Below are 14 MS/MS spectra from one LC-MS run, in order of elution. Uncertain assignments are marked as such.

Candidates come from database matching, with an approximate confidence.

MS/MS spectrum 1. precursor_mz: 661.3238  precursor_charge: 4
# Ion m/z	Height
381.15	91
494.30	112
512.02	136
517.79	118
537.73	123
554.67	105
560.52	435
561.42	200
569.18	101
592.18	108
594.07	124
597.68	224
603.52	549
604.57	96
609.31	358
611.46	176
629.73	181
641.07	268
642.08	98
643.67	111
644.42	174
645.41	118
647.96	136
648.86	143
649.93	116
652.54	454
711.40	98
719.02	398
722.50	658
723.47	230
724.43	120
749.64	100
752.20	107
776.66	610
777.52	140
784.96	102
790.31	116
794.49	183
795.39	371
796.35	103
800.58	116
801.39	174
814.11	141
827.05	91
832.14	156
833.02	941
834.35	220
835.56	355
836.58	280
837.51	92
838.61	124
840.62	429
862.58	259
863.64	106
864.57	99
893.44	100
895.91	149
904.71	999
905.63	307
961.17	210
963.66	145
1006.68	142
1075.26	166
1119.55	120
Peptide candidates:
1) RGMMTTVH[Carbamidomethyl]SYTNDQQILDLPHK (40%)
2) RGMM[Carbamidomethyl]TTVHSYTNDQQILDLPHK (10%)
3) [Carbamidomethyl]-RGMMTTVHSYTNDQQILDLPHK (10%)
4) RGM[Carbamidomethyl]MTTVHSYTNDQQILDLPHK (10%)
Annotation (first sequence): 381.15 y3, 494.30 y4, 609.31 y5, 722.50 y6, 835.56 y7, 963.66 y8, 711.40 y12(2+), 611.46 b10(2+), 719.02 b12(2+), 776.66 b13(2+), 840.62 b14(2+), 904.71 b15(2+), 603.52 b15(3+), 961.17 b16(2+), 833.02 b21(3+), 1075.26 b18(2+) or y18-18(2+), 723.47 y6 13C

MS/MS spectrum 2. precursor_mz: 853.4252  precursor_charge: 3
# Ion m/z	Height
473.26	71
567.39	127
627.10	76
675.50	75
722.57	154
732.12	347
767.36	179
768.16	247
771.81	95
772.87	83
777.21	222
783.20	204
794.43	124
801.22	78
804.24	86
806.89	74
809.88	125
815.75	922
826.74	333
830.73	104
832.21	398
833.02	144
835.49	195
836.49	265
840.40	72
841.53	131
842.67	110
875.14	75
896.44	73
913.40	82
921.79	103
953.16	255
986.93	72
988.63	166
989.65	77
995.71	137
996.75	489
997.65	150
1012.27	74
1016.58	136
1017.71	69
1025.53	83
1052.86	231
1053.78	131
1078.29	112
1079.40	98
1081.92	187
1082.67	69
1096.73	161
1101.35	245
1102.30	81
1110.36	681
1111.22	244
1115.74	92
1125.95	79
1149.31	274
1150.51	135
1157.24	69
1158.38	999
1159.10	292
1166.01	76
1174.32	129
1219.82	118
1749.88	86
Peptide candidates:
1) NPQGGISNQEAPIHVSNVM[Oxidation]PLDPK (99%)
Annotation: 1016.58 y9, 1115.74 y10, 627.10 y11(2+), 732.12 y13(2+), 832.21 y15(2+), 953.16 y17(2+), 996.75 y18(2+), 1081.92 y20(2+), 1110.36 y21(2+), 1174.32 y22(2+), 567.39 b6, 1025.53 b10, 1096.73 b11, 722.57 b14(2+), 995.71 b19(2+), 1158.38 b22(2+), 913.40 b18-18(2+), 986.93 b19-18(2+), 1149.31 b22-18(2+), 815.75 y7 or b16(2+), 1017.71 y9 13C

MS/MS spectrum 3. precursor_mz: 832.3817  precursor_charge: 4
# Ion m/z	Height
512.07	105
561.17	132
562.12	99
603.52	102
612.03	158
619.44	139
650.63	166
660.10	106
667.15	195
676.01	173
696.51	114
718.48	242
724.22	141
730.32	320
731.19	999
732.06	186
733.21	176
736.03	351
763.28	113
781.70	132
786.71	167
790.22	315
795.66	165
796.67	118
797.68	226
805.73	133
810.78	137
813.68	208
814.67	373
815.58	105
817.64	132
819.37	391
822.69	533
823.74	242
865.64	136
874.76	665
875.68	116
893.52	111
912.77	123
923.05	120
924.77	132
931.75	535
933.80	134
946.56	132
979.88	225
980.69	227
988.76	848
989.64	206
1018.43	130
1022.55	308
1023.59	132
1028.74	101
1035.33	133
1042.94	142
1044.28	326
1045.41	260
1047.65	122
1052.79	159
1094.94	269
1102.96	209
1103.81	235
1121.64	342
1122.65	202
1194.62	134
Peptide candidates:
1) SLNRMQYEVTQNNGTEPPFQNEYWDHK picked at isotope +1 (50%)
2) SLNRMQYEVTQNN[Deamidated]GTEPPFQNEYWDHK (30%)
Annotation (first sequence): 874.76 y14(2+), 931.75 y15(2+), 988.76 y16(2+), 1052.79 y17(2+), 1102.96 y18(2+), 736.03 y18(3+), 730.32 b6, 893.52 b7, 1022.55 b8, 512.07 b8(2+), 1121.64 b9, 612.03 b10(2+), 676.01 b11(2+), 790.22 b13(2+), 933.80 b16(2+), 1023.59 b8 13C, 1122.65 b9 13C

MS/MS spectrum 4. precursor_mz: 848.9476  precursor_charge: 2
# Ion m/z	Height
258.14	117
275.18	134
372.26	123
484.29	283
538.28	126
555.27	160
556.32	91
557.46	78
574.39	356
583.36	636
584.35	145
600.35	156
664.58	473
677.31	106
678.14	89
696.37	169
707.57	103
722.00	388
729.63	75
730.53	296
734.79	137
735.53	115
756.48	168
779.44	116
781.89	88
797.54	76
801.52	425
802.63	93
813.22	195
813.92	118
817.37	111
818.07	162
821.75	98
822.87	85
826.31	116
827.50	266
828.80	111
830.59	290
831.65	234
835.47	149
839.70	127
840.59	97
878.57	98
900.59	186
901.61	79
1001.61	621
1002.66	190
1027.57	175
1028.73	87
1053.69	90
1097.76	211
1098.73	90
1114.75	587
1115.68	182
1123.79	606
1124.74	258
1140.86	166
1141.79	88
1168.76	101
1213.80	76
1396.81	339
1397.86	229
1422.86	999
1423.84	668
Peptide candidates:
1) [Delta:H(2)C(2)]-VEDNVLTVARPSDQK (90%)
Annotation: 275.18 y2, 574.39 y5, 730.53 y6, 801.52 y7, 900.59 y8, 1001.61 y9, 1114.75 y10, 1213.80 y11, 664.58 y12(2+), 722.00 y13(2+), 484.29 b4, 583.36 b5, 696.37 b6, 797.54 b7, 1123.79 b10, 1422.86 b13, 372.26 y3-18, 779.44 b7-18, 878.57 b8-18, 584.35 b5 13C, 802.63 y7 13C, 901.61 y8 13C, 1002.66 y9 13C, 1115.68 y10 13C, 1124.74 b10 13C, 1423.84 b13 13C

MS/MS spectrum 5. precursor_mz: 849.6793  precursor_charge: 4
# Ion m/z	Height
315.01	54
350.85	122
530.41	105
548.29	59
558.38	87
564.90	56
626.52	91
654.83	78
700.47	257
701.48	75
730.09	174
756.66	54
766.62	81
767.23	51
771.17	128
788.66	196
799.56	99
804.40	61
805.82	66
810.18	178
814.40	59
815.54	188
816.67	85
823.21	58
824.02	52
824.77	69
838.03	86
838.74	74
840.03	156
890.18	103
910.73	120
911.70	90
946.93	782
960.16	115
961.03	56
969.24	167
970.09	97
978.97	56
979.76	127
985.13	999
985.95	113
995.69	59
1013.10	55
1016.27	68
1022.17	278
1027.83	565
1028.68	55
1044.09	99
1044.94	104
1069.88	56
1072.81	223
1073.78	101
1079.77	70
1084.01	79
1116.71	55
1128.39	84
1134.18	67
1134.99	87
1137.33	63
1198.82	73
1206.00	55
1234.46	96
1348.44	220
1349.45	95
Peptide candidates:
1) TGGVQN[Deamidated]GITRHEGPAVVFDSQDEALDGIINRK picked at isotope +1 (90%)
Annotation: 530.41 y4, 700.47 y6, 350.85 y6(2+), 815.54 y7, 564.90 y10(2+), 910.73 y16(2+), 995.69 y18(2+), 1044.09 y19(2+), 1072.81 y20(2+), 1137.33 y21(2+), 890.18 y24(3+), 946.93 y26(3+), 985.13 y27(3+), 1027.83 y28(3+), 558.38 b6, 654.83 b13(2+), 788.66 b16(2+), 838.03 b17(2+), 969.24 b19(2+), 1134.18 b22(2+), 1198.82 b23(2+), 799.56 b23(3+), 1234.46 b24(2+), 1348.44 b26(2+), 626.52 b12(2+) or y5-17, 730.09 y13(2+) or b15-18(2+), 960.16 y17(2+) or b19-18(2+), 701.48 y6 13C, 816.67 y7 13C

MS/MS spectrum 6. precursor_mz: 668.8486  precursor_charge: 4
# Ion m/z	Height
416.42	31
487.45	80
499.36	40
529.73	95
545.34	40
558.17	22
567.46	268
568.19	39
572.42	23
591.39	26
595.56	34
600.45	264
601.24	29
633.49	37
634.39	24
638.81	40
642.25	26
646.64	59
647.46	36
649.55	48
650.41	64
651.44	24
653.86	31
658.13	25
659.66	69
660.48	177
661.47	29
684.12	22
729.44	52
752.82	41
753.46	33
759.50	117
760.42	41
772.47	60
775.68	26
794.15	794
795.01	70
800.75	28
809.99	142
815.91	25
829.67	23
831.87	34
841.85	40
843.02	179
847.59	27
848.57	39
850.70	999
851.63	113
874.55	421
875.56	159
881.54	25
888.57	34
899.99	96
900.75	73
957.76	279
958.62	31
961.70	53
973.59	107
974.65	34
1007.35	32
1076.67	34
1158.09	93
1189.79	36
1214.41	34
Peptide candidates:
1) [Carbamidomethyl]-LRPFLLRDGGDC[Carbamidomethyl]ELVDVDEGIVK (35%)
2) LRPFLLRD[Carbamidomethyl]GGDC[Carbamidomethyl]ELVDVDEGIVK (20%)
3) LRPFLLRDGGD[Carbamidomethyl]C[Carbamidomethyl]ELVDVDEGIVK (15%)
Annotation (first sequence): 416.42 y4, 545.34 y5, 660.48 y6, 759.50 y7, 874.55 y8, 973.59 y9, 487.45 y9(2+), 649.55 b11(2+), 729.44 b12(2+), 794.15 b13(2+), 529.73 b13(3+), 850.70 b14(2+), 567.46 b14(3+), 899.99 b15(2+), 957.76 b16(2+), 809.99 b21(3+), 843.02 b22(3+), 661.47 y6 13C, 760.42 y7 13C, 875.56 y8 13C, 974.65 y9 13C

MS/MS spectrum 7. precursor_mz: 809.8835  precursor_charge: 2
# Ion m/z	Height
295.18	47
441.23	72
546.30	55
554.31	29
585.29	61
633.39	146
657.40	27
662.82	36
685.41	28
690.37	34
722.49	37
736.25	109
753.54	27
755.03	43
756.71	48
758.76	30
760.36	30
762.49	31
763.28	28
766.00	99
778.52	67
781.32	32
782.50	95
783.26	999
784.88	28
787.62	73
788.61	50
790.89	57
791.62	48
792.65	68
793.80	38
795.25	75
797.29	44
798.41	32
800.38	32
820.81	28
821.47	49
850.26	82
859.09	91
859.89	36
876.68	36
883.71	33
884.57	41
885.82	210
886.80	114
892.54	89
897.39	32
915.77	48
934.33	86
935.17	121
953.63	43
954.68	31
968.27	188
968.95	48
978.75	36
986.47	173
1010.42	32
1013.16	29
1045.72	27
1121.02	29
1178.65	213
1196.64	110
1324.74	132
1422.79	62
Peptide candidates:
1) [Delta:H(2)C(2)]-VADEPFEGDPLKFE (75%)
Annotation: 295.18 y2, 633.39 y5, 934.33 y8, 1178.65 y10, 1422.79 y12, 441.23 b4, 685.41 b6, 986.47 b9, 1196.64 b11, 1324.74 b12, 657.40 a6

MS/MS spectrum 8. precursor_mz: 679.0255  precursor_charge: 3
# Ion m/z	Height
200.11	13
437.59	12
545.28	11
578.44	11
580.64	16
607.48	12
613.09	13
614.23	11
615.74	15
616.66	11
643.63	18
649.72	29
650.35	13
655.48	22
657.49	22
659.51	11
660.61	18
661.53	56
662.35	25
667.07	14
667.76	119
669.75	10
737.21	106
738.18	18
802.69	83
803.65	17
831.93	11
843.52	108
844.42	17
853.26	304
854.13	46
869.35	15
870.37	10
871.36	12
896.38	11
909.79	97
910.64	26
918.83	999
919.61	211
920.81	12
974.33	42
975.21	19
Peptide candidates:
1) AQMTMIQ[Deamidated]AITDALRTELK (60%)
Annotation: 737.21 y13(2+), 802.69 y14(2+), 853.26 y15(2+), 918.83 y16(2+), 655.48 y17(3+), 909.79 y16-18(2+) or y16-17(2+)

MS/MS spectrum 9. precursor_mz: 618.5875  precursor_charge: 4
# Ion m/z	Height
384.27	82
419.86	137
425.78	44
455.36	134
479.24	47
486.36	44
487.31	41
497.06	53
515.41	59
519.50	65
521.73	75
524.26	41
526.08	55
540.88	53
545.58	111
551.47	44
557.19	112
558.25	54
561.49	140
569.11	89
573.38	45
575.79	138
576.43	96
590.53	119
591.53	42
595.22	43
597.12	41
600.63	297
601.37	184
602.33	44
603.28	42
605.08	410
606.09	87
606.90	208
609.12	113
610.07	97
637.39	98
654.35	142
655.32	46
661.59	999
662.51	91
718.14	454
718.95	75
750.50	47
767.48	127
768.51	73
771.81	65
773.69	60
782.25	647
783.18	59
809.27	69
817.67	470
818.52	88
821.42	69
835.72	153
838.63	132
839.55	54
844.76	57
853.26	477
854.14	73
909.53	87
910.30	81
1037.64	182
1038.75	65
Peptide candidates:
1) AGAVNAGLLAAQILSAFDE[Carbamidomethyl]DLARK (35%)
2) AGAVNAGLLAAQILSAFD[Carbamidomethyl]EDLARK (25%)
3) AGAVNAGLLAAQILSAFDED[Carbamidomethyl]LARK (10%)
Annotation (first sequence): 561.49 y9(2+), 605.08 y10(2+), 661.59 y11(2+), 718.14 y12(2+), 782.25 y13(2+), 817.67 y14(2+), 545.58 y14(3+), 853.26 y15(2+), 569.11 y15(3+), 606.90 y16(3+), 654.35 b8, 767.48 b9, 838.63 b10, 1037.64 b12, 519.50 b12(2+), 575.79 b13(2+), 524.26 b7-17, 637.39 b8-17, 750.50 b9-17, 909.53 b11 or y16(2+), 655.32 b8 13C, 768.51 b9 13C, 839.55 b10 13C, 1038.75 b12 13C

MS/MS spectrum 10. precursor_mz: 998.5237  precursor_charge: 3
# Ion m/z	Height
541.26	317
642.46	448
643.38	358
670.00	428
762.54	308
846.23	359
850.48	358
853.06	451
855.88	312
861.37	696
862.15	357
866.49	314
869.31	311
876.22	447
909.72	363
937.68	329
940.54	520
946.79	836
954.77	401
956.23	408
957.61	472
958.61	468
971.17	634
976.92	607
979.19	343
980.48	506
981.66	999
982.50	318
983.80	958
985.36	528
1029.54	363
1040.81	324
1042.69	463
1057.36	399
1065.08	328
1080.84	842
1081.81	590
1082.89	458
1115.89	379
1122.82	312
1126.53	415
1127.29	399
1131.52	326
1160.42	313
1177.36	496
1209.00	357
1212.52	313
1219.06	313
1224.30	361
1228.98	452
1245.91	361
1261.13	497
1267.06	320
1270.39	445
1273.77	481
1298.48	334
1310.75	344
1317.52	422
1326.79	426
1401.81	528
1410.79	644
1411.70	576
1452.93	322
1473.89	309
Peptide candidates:
1) N[Deamidated]NILSQASQ[Deamidated]AMLAQANQQPQNVLQLLR (25%)
2) NNILSQ[Deamidated]ASQ[Deamidated]AMLAQANQQPQNVLQLLR (20%)
3) NN[Deamidated]ILSQASQ[Deamidated]AMLAQANQQPQNVLQLLR (10%)
4) N[Deamidated]N[Deamidated]ILSQASQAMLAQANQQPQNVLQLLR (10%)
Annotation (first sequence): 642.46 y5, 983.80 y8, 1080.84 y9, 1209.00 y10, 861.37 y15(2+), 1029.54 b10, 1273.77 b12, 957.61 b18(2+), 1081.81 y9 13C

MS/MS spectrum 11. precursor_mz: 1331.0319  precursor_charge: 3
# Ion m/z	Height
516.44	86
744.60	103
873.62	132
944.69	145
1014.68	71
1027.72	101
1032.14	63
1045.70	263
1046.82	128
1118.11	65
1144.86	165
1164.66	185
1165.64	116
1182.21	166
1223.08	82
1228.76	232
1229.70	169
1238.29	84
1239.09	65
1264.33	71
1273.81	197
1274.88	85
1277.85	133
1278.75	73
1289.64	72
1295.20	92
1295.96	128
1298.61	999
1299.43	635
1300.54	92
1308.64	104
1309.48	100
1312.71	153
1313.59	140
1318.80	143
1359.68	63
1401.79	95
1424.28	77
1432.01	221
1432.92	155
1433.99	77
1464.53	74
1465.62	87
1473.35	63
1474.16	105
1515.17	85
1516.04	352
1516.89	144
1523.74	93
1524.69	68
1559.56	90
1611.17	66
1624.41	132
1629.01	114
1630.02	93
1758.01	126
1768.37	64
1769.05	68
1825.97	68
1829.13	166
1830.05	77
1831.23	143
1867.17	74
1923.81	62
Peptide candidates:
1) GK[Formyl]LNGGAM[Oxidation]RVPTPNVSLVDLVAELNQEVTAEEVNAALK (20%)
2) [Formyl]-GKLNGGAM[Oxidation]RVPTPNVSLVDLVAELNQEVTAEEVNAALK (10%)
Annotation (first sequence): 516.44 y5, 744.60 y7, 873.62 y8, 944.69 y9, 1045.70 y10, 1144.86 y11, 1273.81 y12, 1401.79 y13, 1516.04 y14, 1629.01 y15, 1758.01 y16, 1829.13 y17, 1277.85 y24(2+), 1182.21 b23(2+), 1295.96 b25(2+), 1359.68 b26(2+), 1424.28 b27(2+), 1474.16 b28(2+), 1624.41 b31(2+), 1831.23 b35(2+), 1027.72 y10-18, 1046.82 y10 13C, 1274.88 y12 13C, 1516.89 y14 13C, 1630.02 y15 13C, 1830.05 y17 13C

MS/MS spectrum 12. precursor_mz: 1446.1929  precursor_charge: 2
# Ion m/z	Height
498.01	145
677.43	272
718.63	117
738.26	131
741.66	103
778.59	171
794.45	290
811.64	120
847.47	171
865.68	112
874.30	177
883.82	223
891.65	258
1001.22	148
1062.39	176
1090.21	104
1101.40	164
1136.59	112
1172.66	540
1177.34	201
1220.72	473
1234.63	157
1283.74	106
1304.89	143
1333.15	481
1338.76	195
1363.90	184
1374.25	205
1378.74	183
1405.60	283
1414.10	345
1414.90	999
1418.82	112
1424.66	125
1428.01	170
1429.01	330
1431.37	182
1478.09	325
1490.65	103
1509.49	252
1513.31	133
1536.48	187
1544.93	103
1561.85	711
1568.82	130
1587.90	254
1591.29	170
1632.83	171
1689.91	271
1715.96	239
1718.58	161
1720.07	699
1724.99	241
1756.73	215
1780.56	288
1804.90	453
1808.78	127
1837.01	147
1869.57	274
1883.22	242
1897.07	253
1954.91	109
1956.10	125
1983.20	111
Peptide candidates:
1) [Delta:H(2)C(2)]-FNIEFITPVDGAFLEYEQQSENFK (40%)
Annotation: 1172.66 y9, 1414.90 y11, 1561.85 y12, 1632.83 y13, 1689.91 y14, 1804.90 y15, 1001.22 y17(2+), 677.43 b5, 891.65 b7, 1720.07 b15, 1883.22 b16, 1283.74 y10-18

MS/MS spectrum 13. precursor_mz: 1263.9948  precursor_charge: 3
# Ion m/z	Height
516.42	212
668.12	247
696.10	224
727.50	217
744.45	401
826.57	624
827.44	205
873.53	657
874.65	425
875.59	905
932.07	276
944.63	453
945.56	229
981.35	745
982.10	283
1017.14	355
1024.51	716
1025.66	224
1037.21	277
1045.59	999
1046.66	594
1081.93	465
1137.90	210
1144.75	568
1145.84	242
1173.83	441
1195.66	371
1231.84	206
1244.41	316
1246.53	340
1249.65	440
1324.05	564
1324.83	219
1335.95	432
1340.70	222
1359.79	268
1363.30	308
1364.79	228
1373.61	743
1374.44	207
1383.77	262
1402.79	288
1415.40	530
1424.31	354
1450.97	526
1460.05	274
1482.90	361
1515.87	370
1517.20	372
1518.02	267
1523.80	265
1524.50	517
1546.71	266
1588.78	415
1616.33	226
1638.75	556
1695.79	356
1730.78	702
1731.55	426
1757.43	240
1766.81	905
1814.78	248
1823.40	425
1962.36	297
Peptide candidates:
1) [Formyl]-LNGGAMRVPTPNVSLVDLVAELNQEVTAEEVNAALK (35%)
Annotation: 516.42 y5, 744.45 y7, 873.53 y8, 944.63 y9, 1045.59 y10, 1144.75 y11, 1515.87 y14, 875.59 b17(2+), 932.07 b18(2+), 1017.14 b20(2+), 1081.93 b21(2+), 1324.05 b25(2+), 1373.61 b26(2+), 1523.80 b29(2+), 1588.78 b30(2+), 1730.78 b33(2+), 727.50 y7-17, 874.65 y8 13C, 945.56 y9 13C, 1046.66 y10 13C, 1145.84 y11 13C

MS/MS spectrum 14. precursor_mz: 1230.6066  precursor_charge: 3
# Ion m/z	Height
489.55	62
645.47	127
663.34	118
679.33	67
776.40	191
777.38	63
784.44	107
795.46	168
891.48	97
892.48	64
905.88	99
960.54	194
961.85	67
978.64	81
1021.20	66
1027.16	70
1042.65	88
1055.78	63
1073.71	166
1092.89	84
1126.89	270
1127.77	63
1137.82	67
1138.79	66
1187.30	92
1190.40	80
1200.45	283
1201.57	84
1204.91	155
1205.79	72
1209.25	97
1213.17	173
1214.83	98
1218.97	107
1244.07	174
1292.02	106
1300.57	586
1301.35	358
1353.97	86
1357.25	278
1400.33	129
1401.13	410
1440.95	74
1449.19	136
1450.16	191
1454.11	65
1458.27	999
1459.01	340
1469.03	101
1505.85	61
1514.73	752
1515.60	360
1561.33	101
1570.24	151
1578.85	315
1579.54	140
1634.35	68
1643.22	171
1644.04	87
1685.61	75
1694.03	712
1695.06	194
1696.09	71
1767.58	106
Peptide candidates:
1) [Delta:H(2)C(2)]-MFTEQLDSIISFAEELNEVNTDNVEPTTHVLK (40%)
Annotation: 795.46 y7, 1137.82 y10, 1353.97 y12, 905.88 y16(2+), 961.85 y17(2+), 1126.89 y20(2+), 1200.45 y21(2+), 1244.07 y22(2+), 1300.57 y23(2+), 1400.33 y25(2+), 1514.73 y27(2+), 1643.22 y29(2+), 663.34 b5, 776.40 b6, 891.48 b7, 978.64 b8, 960.54 b8-18, 777.38 b6 13C, 892.48 b7 13C

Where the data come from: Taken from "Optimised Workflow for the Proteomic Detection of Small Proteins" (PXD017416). Species of origin: Bacillus subtilis subsp. subtilis str. 168. Protein digestion was performed with trypsin. Fragmented using CID. MS2 resolution: low (0.5 m/z tolerance).